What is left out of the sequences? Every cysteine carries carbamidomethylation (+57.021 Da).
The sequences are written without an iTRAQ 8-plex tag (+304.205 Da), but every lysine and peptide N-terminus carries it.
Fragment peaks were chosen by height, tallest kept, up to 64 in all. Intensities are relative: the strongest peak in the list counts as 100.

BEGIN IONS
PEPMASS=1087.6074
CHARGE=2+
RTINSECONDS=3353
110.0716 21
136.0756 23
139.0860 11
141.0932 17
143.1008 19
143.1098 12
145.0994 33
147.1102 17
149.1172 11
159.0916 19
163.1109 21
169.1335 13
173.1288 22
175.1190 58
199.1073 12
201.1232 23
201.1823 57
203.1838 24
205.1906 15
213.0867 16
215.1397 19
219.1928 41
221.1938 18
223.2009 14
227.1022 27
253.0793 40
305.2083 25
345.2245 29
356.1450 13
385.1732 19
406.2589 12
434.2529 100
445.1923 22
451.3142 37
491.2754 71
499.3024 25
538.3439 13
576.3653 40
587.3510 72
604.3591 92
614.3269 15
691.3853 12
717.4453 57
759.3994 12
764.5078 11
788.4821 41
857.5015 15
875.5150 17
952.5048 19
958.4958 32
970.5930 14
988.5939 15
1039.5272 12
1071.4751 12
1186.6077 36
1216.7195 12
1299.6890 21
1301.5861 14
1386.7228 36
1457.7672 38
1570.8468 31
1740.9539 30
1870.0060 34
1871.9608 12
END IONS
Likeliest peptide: EGILASLVEAQGDIEAVR - very high
Mods: only the fixed ones
Share of listed intensity explained: 54%
Cleavages seen: 12 of 17
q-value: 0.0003
Neutral mass: 2173.200 Da
Order not shown by the fragments: V8-E9, A10-Q11, G12-D13, I14-E15, A16-V17
Assigned peaks: 434.2529 b1 | 604.3591 b3 | 587.3510 y5 | 491.2754 b2 | 175.1190 y1 | 717.4453 b4 | 788.4821 b5 | 576.3653 a3 | 1457.7672 y14 | 1186.6077 y11 | 1386.7228 y13 | 958.4958 y9 | 1570.8468 y15 | 1740.9539 y17 | 345.2245 y3 | 201.1232 int(SL) | 173.1288 int(SL-CO) | 1299.6890 y12 | 875.5150 b6 | 988.5939 b7 | 857.5015 b6-H2O | 970.5930 b7-H2O | 759.3994 y7 | 406.2589 a1 | 1216.7195 b9

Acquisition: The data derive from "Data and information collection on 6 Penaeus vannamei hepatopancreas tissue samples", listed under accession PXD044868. Sample: Penaeus vannamei. The protease used was trypsin. These spectra were measured on Q Exactive HF.